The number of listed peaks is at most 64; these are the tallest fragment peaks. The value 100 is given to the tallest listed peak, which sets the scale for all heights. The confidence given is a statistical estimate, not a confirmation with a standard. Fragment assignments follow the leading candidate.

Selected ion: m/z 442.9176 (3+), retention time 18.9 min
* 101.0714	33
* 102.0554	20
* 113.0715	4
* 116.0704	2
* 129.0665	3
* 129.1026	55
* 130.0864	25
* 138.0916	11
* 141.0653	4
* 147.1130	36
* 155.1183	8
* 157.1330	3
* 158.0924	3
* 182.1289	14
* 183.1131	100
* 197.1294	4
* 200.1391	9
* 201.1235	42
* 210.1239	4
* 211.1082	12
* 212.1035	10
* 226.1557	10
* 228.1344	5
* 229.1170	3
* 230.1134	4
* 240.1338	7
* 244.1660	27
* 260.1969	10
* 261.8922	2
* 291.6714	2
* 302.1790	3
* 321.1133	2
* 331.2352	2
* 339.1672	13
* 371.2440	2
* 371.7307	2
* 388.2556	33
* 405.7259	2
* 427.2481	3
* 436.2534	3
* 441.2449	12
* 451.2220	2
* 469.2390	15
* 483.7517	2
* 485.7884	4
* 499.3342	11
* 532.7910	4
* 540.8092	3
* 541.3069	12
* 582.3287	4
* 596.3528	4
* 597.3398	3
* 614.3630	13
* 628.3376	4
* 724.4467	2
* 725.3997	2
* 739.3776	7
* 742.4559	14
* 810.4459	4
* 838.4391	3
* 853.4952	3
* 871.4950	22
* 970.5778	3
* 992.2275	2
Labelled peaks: 101.07 is immonium Q; 102.06 is a1+; 129.10 is y1-H2O+; 130.09 is y1-NH3+; 147.11 is y1+; 197.13 is internal-VP; 200.14 is internal-VQ-CO; 201.12 is a2+; 211.11 is b2-H2O+; 226.16 is y2-H2O+; 228.13 is internal-VQ; 229.12 is b2+; 244.17 is y2+; 339.17 is b3-H2O+; 371.73 is y6++; 427.25 is y7-H2O++; 436.25 is y7++; 483.75 is b8-H2O++; 485.79 is y8++; 499.33 is y4+; 540.81 is y9-H2O++; 541.31 is y9-NH3++; 596.35 is y5-H2O+; 597.34 is y5-NH3+; 614.36 is y5+; 724.45 is y6-H2O+; 742.46 is y6+; 853.50 is y7-H2O+; 871.50 is y7+; 970.58 is y8+
Peptide candidates:
  EVQVEKDRVPK 99%
Molecular formula: C57H99N17O19 | Calculated monoisotopic mass: 1325.7303 Da | Matched intensity: 57% | Bond coverage: 8 of 10 | Residues whose order the peaks leave open: E1-V2, R8-V9

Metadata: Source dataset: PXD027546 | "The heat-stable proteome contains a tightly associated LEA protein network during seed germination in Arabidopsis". Sample species: Arabidopsis thaliana. The study follows Arabidopsis seed germination over 72 hours, from dry seed through 24, 36, 48, 60 and 72 hours after imbibition. It focuses on the heat-stable proteome, including late embryogenesis abundant proteins, alongside primary metabolites. Three biological replicates per time point were used for proteomics. Recorded for this sample: strain: Col-0; genotype: wild type; extract: heat-stable protein fraction. Proteolytic enzyme: trypsin. Instrument = Q Exactive HF; fragmentation = HCD.